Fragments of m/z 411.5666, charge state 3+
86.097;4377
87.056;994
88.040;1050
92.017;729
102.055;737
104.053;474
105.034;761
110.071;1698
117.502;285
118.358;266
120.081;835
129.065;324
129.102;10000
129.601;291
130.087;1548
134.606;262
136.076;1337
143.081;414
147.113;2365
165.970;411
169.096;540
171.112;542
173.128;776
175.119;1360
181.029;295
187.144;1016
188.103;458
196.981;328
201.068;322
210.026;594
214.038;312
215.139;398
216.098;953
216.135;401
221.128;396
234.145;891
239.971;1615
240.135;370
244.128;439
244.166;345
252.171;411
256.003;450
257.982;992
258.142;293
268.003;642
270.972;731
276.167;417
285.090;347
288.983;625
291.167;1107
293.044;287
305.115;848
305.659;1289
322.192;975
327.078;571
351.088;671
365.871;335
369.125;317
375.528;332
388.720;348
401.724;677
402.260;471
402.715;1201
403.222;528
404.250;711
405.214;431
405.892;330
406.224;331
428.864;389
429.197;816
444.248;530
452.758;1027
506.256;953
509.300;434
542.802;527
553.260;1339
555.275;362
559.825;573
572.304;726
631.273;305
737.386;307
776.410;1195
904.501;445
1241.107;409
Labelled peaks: 86.097 [Imm-L/I], 87.056 [a1], 88.040 [Imm-D], 102.055 [Imm-E], 129.102 [y1-H2O], 130.087 [y1-NH3], 147.113 [y1], 188.103 [a2], 216.098 [b2], 216.135 [y2-H2O], 234.145 [y2], 240.135 [int. IGS-H2O], 258.142 [int. IGS], 291.167 [y3], 322.192 [y6-H2O 2+], 404.250 [y4], 405.892 [precursor-NH3 3+], 406.224 [precursor-NH3 3+ isotope], 444.248 [y8-NH3 2+], 452.758 [y8 2+], 509.300 [y9 2+], 555.275 [b5-NH3], 559.825 [y10 2+], 572.304 [b5], 776.410 [y7], 904.501 [y8]
ID: NTIKDEKIGSK (firm)
Theoretical neutral mass: 1231.6772 Da; Precursor mass error: +0.6 ppm; Matched intensity: 48%; Precursor neutral mass: 1231.678 Da; Residues whose order the peaks leave open: E6-K7

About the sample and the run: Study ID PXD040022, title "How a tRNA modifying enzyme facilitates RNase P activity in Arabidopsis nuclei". The sample under study is from Nicotiana benthamiana. Proteolytic enzyme: trypsin. MS used: Q Exactive.